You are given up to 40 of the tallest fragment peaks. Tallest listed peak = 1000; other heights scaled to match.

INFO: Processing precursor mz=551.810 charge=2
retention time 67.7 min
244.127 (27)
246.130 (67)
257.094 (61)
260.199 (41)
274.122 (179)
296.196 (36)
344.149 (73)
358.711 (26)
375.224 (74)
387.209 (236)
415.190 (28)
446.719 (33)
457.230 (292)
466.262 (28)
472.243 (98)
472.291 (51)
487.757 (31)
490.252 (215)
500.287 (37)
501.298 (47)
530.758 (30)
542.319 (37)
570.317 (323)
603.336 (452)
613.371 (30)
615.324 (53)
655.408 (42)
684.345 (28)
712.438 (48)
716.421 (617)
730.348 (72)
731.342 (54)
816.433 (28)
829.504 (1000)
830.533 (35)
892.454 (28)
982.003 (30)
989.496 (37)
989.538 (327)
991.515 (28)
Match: LC[+57.0215]LLIDDIK (confidence 99%)
PTMs: carbamidomethylation on C2
Chemical formula: C49H87N11O15S
Theoretical neutral mass: 1101.6104 Da
Explained intensity: 76%
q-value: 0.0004
Source protein: Pirin-like protein (BJG266_LOCUS23841, A0A814SF86)
Residues: 149-157
Neutral mass: 1101.605 Da
Order taken from the database: I8-K9
Matched peaks:
244.127 (27) = unknown
246.130 (67) = a2
257.094 (61) = unknown
260.199 (41) = y2
274.122 (179) = b2
296.196 (36) = unknown
344.149 (73) = int IDD
358.711 (26) = y6 2+
375.224 (74) = y3
387.209 (236) = b3
415.190 (28) = unknown
446.719 (33) = unknown
457.230 (292) = int LIDD
466.262 (28) = unknown
472.243 (98) = y4-H2O
472.291 (51) = unknown
487.757 (31) = unknown
490.252 (215) = y4
500.287 (37) = b4
501.298 (47) = unknown
530.758 (30) = unknown
542.319 (37) = unknown
570.317 (323) = unknown
603.336 (452) = y5
613.371 (30) = b5
615.324 (53) = unknown
655.408 (42) = unknown
684.345 (28) = unknown
712.438 (48) = unknown
716.421 (617) = y6
730.348 (72) = unknown
731.342 (54) = unknown
816.433 (28) = unknown
829.504 (1000) = y7
830.533 (35) = unknown
892.454 (28) = unknown
982.003 (30) = unknown
989.496 (37) = unknown
989.538 (327) = y8
991.515 (28) = unknown

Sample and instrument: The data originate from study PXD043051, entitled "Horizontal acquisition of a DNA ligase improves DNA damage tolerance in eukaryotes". Sample: Adineta vaga. The sample: material: whole animal soluble protein extract. The digesting enzyme was trypsin. Instrument | timsTOF Pro.